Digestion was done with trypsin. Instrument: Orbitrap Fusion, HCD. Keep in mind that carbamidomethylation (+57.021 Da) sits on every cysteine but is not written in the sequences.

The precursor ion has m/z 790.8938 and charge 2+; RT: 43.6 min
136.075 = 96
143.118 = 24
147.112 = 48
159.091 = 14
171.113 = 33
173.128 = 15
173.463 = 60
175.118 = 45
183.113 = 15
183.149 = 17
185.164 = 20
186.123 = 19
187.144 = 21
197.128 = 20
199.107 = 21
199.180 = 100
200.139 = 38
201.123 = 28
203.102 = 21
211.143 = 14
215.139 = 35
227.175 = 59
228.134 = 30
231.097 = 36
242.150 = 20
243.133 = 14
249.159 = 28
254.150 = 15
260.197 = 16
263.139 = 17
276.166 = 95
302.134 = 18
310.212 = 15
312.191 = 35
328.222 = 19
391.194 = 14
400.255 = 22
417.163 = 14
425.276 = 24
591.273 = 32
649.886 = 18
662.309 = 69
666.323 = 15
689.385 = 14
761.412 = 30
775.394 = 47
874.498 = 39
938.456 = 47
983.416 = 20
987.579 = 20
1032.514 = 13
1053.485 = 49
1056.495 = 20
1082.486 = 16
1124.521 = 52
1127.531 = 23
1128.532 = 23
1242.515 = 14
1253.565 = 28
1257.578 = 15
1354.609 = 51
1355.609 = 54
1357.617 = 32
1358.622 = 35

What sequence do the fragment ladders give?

The precursor appears at m/z 790.8938 with charge 2+; its neutral mass is 1579.773 Da.

y ions in order from the C-terminus, measured from water plus a proton (19.018):
y1 175.118: +156.100 = R
y2 276.166: +101.048 = T
y3 391.194: +115.028 = D
y5 591.273: +200.079 = maybe A + E; order not shown
y6 662.309: +71.036 = A
y7 775.394: +113.085 = L/I
y8 938.456: +163.062 = Y
y9 1053.485: +115.029 = D
y10 1124.521: +71.036 = A
y11 1253.565: +129.044 = E
y12 1354.609: +101.044 = T
Last y -> MH+ (whole peptide): 226.17 = perhaps L/I + L/I

b series | from N-terminus | start H+ (1.007):
b2 227.175: +226.168 = perhaps L/I + L/I
b3 328.222: +101.047 = T

Partial sequence: [226.168 Da]TEADYLA[200.079 Da]DTR. Each L may be isoleucine.

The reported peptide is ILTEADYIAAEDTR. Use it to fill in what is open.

226.168 = IL (calculated 226.168)
200.079 = AE (calculated 200.080)
Total: 1579.773 Da calculated, 1579.773 Da from the precursor.

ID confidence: confident, 99%
Peaks accounted for: y1 +R at 175.118, y2 +T at 276.166, y3 +D at 391.194, y5 +AE at 591.273, y6 +A at 662.309, y7 +I at 775.394, y8 +Y at 938.456, y9 +D at 1053.485, y10 +A at 1124.521, y11 +E at 1253.565, y12 +T at 1354.609, b2 +IL at 227.175, b3 +T at 328.222, b3-H2O at 310.212, a2 at 199.180, internal LT-CO at 187.144, internal LT-H2O at 197.128, internal TE-CO at 203.102, internal LT at 215.139, internal TE at 231.097, internal TEA at 302.134, internal TEAD at 417.163, immonium Y at 136.075, y12 13C at 1355.609